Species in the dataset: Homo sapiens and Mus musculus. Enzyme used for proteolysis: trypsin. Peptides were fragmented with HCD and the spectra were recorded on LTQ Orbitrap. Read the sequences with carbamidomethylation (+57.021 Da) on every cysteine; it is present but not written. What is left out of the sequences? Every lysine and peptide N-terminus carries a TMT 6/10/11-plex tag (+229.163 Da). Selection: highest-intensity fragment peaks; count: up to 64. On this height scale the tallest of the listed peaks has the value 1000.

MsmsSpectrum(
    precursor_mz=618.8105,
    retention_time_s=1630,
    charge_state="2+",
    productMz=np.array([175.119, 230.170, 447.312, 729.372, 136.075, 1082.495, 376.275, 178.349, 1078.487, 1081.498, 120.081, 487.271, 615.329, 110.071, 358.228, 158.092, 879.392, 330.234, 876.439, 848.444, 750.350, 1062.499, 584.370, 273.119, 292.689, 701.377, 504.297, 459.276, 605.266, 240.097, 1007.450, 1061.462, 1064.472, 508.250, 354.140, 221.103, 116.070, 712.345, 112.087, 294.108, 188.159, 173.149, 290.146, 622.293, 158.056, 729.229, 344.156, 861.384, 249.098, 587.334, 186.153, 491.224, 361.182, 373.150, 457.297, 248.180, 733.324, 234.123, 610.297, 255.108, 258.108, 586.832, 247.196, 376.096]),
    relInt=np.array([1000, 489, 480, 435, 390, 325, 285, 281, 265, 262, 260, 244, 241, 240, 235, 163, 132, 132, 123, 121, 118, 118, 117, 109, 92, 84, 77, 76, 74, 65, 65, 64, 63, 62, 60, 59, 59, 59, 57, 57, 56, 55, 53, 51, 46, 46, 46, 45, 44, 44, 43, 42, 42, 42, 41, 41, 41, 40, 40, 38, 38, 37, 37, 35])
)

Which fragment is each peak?
imm(R-NH3): 112.087
imm(F): 120.081
y1-NH3: 158.092
y1: 175.119
cleaved tag: 230.170
int. EQ-H2O: 240.097
int. EQ: 258.108
y2-NH3: 273.119
y2: 290.146
a1: 330.234
y3-NH3: 344.156
b1: 358.228
y3: 361.182
a2: 459.276
b2: 487.271
y4-NH3: 491.224
y4: 508.250
a3: 587.334
y5-NH3: 605.266
parent-NH3 2+: 610.297
b3: 615.329
y5: 622.293
a4: 701.377
b4-NH3: 712.345
b4: 729.372
y6-NH3: 733.324
y6: 750.350
a5: 848.444
y7-H2O: 861.384
b5: 876.439
y7: 879.392
b7: 1062.499

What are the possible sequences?
QEQNFADR
Confidence: secure

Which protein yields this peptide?
Cullin-7 (CUL7, Q14999, Homo sapiens), residues 1020 to 1027.